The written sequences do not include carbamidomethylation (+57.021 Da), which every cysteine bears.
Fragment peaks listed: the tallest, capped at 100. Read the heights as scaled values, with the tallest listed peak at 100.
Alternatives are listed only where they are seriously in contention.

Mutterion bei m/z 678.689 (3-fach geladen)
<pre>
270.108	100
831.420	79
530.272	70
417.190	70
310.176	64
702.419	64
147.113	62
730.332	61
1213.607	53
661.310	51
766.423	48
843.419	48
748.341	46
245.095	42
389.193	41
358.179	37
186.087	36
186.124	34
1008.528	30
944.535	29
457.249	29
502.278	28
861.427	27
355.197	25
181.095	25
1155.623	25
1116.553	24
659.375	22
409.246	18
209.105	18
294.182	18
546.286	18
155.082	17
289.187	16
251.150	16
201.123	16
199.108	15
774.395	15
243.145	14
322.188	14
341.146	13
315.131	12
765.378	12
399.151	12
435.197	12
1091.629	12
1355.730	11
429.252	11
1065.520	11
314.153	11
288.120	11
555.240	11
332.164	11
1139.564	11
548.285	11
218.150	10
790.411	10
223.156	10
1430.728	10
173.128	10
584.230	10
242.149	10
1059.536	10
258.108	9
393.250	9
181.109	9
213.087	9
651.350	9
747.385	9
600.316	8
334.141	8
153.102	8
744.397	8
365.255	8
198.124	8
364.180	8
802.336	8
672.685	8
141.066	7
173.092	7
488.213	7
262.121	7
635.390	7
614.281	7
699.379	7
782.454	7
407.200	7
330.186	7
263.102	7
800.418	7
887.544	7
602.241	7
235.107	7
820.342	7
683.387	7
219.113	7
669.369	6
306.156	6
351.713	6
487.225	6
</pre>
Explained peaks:
- 147.113: y1 +K
- 310.176: y2 +Y
- 409.246: y3 +V
- 669.369: y5 +M[Oxidation]I
- 766.423: y6 +P
- 1155.623: y10
- 1355.730: y12 +SL
- 435.197: b4
- 548.285: b5 +L
- 702.419: y6-CH4SO
- 1091.629: y10-CH4SO
- 417.190: b4-H2O
- 530.272: b5-H2O
- 661.310: b6-H2O
- 748.341: b7-H2O
- 861.427: b8-H2O
- 1065.520: b10-H2O
- 199.108: a2
- 672.685: p-H2O+++
- 243.145: GGK internal
- 262.121: FGG internal
- 306.156: PAH internal
- 314.153: LMS-H2O internal
- 322.188: AHL internal
- 332.164: LMS internal
- 358.179: PM[Oxidation]I internal
- 457.249: PM[Oxidation]IV internal
Putative peptide: EPAHLMSLFGGKPM[Oxidation]IVYK
How sure: very strong, 99%
Runners-up: nothing close
PTMs: oxidation on M14; Calculated monoisotopic mass: 2033.0478 Da; Explained intensity: 38%; Backbone bonds with an ion: 9 of 17; Source protein: Gelsolin (GSN, A0A8I3P0N3); Position in protein: 620-637

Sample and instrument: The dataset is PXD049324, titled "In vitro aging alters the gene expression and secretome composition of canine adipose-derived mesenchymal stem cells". In terms of species, the sample is from Canis lupus familiaris. Sample details: strain: adipose-derived mesenchymal stem cells; material: secretome (conditioned culture medium); health: healthy donor; medium: serum-free DMEM low glucose, 48 h; extract: TCA/deoxycholate protein precipitation, trypsin digest. Digested with trypsin. The measurements were made on Q Exactive Plus.